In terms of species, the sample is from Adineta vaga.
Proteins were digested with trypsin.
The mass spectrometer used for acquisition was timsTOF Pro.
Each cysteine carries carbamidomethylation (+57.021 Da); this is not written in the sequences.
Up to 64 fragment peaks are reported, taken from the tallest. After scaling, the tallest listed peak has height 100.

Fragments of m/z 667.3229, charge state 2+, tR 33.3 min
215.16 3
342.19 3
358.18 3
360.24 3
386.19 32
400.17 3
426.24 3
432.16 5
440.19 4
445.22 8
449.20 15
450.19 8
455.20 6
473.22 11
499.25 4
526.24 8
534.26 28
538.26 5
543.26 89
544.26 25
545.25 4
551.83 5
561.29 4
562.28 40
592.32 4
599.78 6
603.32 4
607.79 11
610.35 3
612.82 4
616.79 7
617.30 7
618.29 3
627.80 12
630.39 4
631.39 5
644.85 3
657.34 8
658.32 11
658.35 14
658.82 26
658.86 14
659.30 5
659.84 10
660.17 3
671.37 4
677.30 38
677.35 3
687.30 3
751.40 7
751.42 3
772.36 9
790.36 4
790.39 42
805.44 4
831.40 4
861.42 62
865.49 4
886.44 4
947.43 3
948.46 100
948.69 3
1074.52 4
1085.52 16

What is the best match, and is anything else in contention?
1) TFHSALDLGCGR - almost certain, 99%

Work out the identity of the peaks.
| m/z | ion |
|---|---|
| 948.46 | y9 |
| 543.26 | y10++ |
| 861.42 | y8 |
| 790.39 | y7 |
| 562.28 | y5 |
| 677.30 | y6 |
| 386.19 | b3 |
| 534.26 | y10-H2O++ |
| 544.26 | b5 |
| 1085.52 | y10 |
| 449.20 | y4 |
| 658.32 | parent-H2O++ |
| 607.79 | y11-H2O++ |
| 473.22 | b4 |
| 772.36 | b7 |
| 657.34 | b6 |
| 445.22 | a4 |
| 526.24 | b5-H2O |
| 616.79 | y11++ |
| 455.20 | b4-H2O |
| 432.16 | y4-NH3 |
| 659.30 | y6-H2O |
| 545.25 | y5-NH3 |
| 358.18 | a3 |